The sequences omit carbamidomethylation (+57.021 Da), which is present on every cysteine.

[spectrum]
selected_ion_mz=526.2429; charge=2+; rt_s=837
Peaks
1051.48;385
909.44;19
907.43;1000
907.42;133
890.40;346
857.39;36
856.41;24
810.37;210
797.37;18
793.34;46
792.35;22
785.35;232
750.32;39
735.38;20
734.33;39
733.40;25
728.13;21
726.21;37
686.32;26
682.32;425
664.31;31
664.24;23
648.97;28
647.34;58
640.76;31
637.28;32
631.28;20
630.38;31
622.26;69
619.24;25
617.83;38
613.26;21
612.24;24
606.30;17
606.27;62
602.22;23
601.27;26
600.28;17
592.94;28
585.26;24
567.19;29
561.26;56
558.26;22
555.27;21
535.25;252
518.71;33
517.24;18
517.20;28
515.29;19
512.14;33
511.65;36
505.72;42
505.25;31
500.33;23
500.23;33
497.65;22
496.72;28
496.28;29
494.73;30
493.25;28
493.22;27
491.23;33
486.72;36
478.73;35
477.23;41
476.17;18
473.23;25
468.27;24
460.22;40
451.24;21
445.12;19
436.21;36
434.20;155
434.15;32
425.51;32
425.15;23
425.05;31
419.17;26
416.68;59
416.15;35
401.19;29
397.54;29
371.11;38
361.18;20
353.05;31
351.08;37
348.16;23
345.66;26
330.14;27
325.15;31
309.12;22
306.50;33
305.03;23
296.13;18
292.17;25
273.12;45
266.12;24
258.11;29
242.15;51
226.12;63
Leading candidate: GSPQFTSGDR
Posterior probability: 0.99
Alternatives: none close
Molecular formula: C43H66N14O17; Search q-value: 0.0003; Organism: Caulobacter vibrioides
Fragment annotation: 434.20 = y4, 535.25 = y5, 682.32 = y6, 810.37 = y7, 907.42 = y8, 517.24 = b5, 273.12 = y2-NH3, 330.14 = y3-NH3, 664.31 = y6-H2O, 792.35 = y7-H2O, 793.34 = y7-NH3, 890.40 = y8-NH3, 600.28 = b6-H2O, 601.27 = b6-NH3, 1051.48 = prec, 460.22 = internal SPQF

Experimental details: The analysed material came from Caulobacter vibrioides NA1000. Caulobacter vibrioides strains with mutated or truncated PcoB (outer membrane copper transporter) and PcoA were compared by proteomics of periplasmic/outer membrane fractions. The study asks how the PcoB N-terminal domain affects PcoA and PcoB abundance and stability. Sample conditions: strain: NA1000; medium: PYE. Proteins were proteolysed with trypsin. Spectra were acquired on timsTOF Pro.